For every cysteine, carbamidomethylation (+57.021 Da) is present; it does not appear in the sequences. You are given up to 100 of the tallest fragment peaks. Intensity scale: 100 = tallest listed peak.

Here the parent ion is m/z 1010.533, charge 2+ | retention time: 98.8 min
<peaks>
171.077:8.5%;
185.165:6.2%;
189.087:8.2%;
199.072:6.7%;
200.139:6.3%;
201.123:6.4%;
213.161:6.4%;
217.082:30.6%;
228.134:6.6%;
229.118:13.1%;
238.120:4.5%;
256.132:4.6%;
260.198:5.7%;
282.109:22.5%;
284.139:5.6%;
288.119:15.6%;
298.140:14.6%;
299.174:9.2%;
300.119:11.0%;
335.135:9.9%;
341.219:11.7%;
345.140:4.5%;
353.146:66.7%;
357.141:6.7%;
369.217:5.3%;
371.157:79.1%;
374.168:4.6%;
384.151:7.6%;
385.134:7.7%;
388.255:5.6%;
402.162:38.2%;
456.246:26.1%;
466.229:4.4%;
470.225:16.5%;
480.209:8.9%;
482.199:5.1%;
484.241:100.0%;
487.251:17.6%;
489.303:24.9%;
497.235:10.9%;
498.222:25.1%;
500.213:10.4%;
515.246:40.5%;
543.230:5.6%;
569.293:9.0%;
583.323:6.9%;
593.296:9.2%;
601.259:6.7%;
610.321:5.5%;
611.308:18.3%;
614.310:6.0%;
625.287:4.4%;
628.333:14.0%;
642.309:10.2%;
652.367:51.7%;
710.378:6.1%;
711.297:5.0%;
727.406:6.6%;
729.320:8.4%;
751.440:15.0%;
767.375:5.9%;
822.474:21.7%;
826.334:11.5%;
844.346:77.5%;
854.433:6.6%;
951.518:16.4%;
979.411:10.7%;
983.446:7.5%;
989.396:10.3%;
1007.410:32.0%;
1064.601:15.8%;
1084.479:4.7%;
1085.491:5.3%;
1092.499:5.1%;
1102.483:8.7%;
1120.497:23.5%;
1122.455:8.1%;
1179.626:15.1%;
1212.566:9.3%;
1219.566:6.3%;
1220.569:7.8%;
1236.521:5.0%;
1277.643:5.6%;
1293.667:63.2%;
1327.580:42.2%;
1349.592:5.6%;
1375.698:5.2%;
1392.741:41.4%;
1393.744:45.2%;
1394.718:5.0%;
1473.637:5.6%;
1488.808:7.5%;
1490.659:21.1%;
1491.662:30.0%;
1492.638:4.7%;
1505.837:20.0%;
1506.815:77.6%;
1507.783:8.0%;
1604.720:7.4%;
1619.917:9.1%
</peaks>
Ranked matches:
* SEANILVNDLEAVYTQLK (prob. 99%)
Mods: none
Monoisotopic mass: 2019.0524 Da
Bond coverage: 15 of 17
Protein: Sugar phosphate phosphatase (SMACR_08203, A0A8S8ZD29)
Position in protein: 216-233
Residues whose order the peaks leave open: S1-E2, L17-K18
Annotation:
- y2, 260.198
- y3, 388.255
- y4, 489.303
- y5, 652.367
- y6, 751.440
- y7, 822.474
- y8, 951.518
- y9, 1064.601
- y10, 1179.626
- y11, 1293.667
- y12, 1392.741
- b2, 217.082
- b3, 288.119
- b4, 402.162
- b5, 515.246
- b6, 628.333
- b7, 727.406
- y13-NH3, 1488.808
- b2-H2O, 199.072
- b4-H2O, 384.151
- b4-NH3, 385.134
- b5-H2O, 497.235
- b5-NH3, 498.222
- b6-H2O, 610.321
- b6-NH3, 611.308
- b7-NH3, 710.378
- a2, 189.087
- a4, 374.168
- a5, 487.251
- internal-ANI, 299.174
- internal-NIL, 341.219
- y12+i, 1393.744

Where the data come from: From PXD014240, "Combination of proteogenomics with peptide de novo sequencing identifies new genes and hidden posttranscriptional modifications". Derived from Sordaria macrospora. The digesting enzyme was trypsin.